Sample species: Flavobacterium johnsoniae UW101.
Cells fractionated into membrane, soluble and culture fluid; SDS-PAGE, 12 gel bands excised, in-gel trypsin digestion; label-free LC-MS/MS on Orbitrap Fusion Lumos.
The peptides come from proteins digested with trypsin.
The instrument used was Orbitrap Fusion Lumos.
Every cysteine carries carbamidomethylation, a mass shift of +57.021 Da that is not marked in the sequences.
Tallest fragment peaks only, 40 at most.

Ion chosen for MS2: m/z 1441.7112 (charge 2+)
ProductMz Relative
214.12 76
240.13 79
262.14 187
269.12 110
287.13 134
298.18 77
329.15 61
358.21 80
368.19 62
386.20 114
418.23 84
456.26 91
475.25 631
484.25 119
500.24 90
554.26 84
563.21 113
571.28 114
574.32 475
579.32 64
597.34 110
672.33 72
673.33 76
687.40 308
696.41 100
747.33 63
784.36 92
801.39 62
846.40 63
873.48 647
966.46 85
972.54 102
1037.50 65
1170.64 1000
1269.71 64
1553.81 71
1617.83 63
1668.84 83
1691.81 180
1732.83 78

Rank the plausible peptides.
* ATNVNATFFALDSM[+15.9949]NVPTVWIVGGVDK, 99%

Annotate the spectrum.
internal NV (214.12), y2 (262.14), b3-H2O (269.12), b3 (287.13), internal VPT (298.18), internal GGVD (329.15), a4 (358.21), b4-H2O (368.19), b4 (386.20), y4 (418.23), internal WIVG (456.26), y5 (475.25), internal PTVW (484.25), b5 (500.24), b6-NH3 (554.26), b6 (571.28), y6 (574.32), internal PTVWI (597.34), b7 (672.33), y7 (687.40), internal PTVWIV (696.41), b8-H2O (801.39), y8 (873.48), b9 (966.46), y9 (972.54), b10 (1037.50), y11 (1170.64), y12 (1269.71), y15-CH4SO (1553.81), y15 (1617.83)

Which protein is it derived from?
UDP-N-acetylmuramoylalanine--D-glutamate ligase (murD, A5FIY1), residues 326 to 352.

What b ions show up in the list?
b3, b4, b5, b6, b7, b9 and b10.